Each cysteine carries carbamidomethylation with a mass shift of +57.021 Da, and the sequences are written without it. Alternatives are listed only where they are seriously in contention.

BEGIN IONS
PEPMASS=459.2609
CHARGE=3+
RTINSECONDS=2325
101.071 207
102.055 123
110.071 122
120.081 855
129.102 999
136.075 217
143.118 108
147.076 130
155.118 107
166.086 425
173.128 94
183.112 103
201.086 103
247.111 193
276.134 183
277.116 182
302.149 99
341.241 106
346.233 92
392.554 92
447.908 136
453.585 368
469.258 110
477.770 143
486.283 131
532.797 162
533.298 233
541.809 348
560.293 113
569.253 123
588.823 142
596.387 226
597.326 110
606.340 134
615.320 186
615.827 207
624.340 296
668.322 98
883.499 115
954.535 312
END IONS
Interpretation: KAELERLNKQF
Match probability: 0.99
Runners-up: none in contention
Calculated monoisotopic mass: 1374.7619 Da
Error: -0.8 ppm
Bond coverage: 4 of 10
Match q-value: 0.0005
Source protein: Myosin-9 (MYH9, P35579)
Protein positions: 1492-1502
Species: Homo sapiens
Neutral mass: 1374.761 Da
Order not fixed by the main ion series: E3-N8, K9-Q10
Peak assignments:
ion	m/z
y1	166.086
y9++	588.823
y10++	624.340
b8	954.535
b8++	477.770
y2-H2O	276.134
y2-NH3	277.116
y10-NH3++	615.827
b2-NH3	183.112
b8-NH3++	469.258
p-NH3+++	453.585
int AE	201.086
imm. Q	101.071
imm. E	102.055
imm. F	120.081

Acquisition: The sample is from Homo sapiens. Recorded for this sample: material: prefrontal cortex, sarkosyl-insoluble filament extract; clinical group: FTLD-TDP type C; extract: sarkosyl-insoluble, chymotrypsin digest; fraction: 2. For digestion, chymotrypsin was used. Instrument: Q Exactive Plus, HCD.